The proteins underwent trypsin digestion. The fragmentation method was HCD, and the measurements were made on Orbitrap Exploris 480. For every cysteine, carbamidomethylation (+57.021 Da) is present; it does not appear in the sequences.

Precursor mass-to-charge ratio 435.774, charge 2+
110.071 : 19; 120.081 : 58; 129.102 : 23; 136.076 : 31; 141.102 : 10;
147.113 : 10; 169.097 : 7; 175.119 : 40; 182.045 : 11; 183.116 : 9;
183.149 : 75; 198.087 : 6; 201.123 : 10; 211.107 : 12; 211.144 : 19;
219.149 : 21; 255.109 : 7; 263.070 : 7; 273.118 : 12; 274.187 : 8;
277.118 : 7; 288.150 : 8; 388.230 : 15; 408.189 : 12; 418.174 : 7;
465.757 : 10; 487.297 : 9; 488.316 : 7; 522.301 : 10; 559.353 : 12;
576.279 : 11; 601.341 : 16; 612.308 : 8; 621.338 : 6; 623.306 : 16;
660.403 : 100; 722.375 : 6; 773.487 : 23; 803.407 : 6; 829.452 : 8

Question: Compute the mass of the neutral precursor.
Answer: By the relation M = (m/z − 1.00728) × 2, M is 869.533 Da.

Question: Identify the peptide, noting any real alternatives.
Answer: PITATLVR
Conf.: confident

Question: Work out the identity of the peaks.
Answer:
660.403  y6
183.149  a2
175.119  y1
773.487  y7
211.144  b2
559.353  y5
274.187  y2
488.316  y4